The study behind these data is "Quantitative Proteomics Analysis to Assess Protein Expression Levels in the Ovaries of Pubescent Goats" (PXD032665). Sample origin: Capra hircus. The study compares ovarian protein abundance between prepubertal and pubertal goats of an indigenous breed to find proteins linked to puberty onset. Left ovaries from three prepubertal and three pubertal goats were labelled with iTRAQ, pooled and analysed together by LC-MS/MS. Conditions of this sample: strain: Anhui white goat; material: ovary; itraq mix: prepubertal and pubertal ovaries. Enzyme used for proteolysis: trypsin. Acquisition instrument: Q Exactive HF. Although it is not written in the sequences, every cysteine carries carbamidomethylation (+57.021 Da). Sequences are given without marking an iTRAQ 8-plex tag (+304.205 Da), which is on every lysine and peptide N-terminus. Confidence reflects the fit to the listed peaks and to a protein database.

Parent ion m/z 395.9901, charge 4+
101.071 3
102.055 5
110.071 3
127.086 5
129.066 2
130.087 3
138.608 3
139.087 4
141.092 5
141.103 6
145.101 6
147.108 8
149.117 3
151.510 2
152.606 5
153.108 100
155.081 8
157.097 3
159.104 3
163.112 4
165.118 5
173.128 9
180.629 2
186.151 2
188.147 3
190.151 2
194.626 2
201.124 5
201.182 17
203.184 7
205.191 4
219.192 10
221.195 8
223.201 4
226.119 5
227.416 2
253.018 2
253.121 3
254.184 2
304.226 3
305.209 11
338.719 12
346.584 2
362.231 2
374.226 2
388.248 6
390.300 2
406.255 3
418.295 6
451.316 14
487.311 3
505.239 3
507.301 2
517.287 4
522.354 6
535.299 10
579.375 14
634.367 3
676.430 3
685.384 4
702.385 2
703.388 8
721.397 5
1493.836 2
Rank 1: TEVSIAPGAK
Confidence in the match: secure, 99%
PTMs: only the fixed ones | Molecular formula: C56[13C]14H121N17[15N]2O21 | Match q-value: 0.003 | Order taken from the database: I5-A6
Fragment matches: [(451.316, "y1"), (579.375, "y3"), (338.719, "y4^2"), (305.209, "tag ion"), (535.299, "b2"), (703.388, "b4-H2O"), (522.354, "y2"), (721.397, "b4"), (102.055, "Imm-E"), (226.119, "APG internal"), (517.287, "b2-H2O"), (676.430, "y4"), (406.255, "b1"), (634.367, "b3"), (507.301, "a2")]